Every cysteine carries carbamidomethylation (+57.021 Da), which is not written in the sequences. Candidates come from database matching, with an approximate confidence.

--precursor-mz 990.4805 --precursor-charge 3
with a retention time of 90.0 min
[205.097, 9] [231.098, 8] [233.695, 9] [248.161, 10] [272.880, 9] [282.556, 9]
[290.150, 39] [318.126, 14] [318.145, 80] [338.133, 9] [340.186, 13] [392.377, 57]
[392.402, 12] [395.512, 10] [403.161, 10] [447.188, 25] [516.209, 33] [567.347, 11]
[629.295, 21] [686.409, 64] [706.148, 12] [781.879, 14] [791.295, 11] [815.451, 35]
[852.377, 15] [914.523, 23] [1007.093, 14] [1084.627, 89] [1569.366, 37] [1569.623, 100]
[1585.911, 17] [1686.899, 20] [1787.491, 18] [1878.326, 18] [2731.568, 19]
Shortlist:
1. (ac)-AGFESLCSYGGITEEEIGLVEPELVTK (90%)
PTMs: acetylation on the N-terminus
Theoretical neutral mass: 2968.4263 Da
Matched intensity: 50%
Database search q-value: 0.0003
From protein: Nucleoprotein TPR (A0A3Q0KR67)
Location: 2-28
Organism: Schistosoma mansoni
Precursor neutral mass: 2968.420 Da
Order taken from the database: A1-F3, S5-I17, G18-L19, P22-V25, T26-K27
Fragment matches: 205.097 = internal GF; 231.098 = internal TE; 248.161 = y2; 290.150 = a3; 318.145 = b3; 340.186 = internal PEL; 447.188 = b4; 516.209 = b5-H2O; 629.295 = b6-H2O; 686.409 = y6; 815.451 = y7; 914.523 = y8; 1084.627 = y10

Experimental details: The analysed material came from Schistosoma mansoni. Proteolytic enzyme: trypsin.